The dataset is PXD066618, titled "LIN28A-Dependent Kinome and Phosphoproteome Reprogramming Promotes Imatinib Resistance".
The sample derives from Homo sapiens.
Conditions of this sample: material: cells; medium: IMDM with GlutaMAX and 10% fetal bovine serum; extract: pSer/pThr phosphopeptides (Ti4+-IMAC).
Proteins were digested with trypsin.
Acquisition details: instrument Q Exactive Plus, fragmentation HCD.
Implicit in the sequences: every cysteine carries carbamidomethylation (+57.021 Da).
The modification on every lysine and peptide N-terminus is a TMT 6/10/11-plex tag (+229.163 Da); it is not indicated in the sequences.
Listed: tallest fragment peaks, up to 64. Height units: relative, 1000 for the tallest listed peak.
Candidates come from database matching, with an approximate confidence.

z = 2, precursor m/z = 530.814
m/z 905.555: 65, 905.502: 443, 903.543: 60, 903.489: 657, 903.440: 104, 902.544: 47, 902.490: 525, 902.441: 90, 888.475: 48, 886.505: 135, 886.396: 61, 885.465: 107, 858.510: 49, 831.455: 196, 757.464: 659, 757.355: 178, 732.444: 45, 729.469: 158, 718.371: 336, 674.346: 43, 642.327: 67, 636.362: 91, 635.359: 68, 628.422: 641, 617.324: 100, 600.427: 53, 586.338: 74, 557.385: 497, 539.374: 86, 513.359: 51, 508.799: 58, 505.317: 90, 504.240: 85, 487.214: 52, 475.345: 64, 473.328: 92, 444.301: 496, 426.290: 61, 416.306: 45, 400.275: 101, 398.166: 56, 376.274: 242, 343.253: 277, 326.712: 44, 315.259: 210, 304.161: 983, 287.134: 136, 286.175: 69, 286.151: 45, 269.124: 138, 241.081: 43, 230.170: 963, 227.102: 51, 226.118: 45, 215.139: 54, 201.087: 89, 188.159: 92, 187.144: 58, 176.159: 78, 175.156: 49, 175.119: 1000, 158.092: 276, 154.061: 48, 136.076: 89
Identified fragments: 175.119 = y1, 304.161 = y2, 230.170 = tag ion, 757.464 = b5, 628.422 = b4, 557.385 = b3, 444.301 = b2, 718.371 = y6, 343.253 = b1, 158.092 = y1-NH3, 315.259 = a1, 729.469 = a5, 287.134 = y2-NH3, 886.505 = b6, 617.324 = y5, 201.087 = AE internal, 539.374 = b3-H2O, 504.240 = y4, 286.175 = TIA internal, 426.290 = b2-H2O, 187.144 = TI-CO internal, 215.139 = TI internal, 600.427 = a4, 487.214 = y4-NH3, 858.510 = a6, 286.151 = y2-H2O, 416.306 = a2
Candidate peptides:
  LTIAEER, 0.90
  LTLAEER, 0.05
Modified residues: only the fixed ones
Formula: C43[13C]4H82N11[15N]O15
Calculated monoisotopic mass: 1059.6127 Da
Intensity explained: 63%
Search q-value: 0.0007
Residues the ladder does not order: none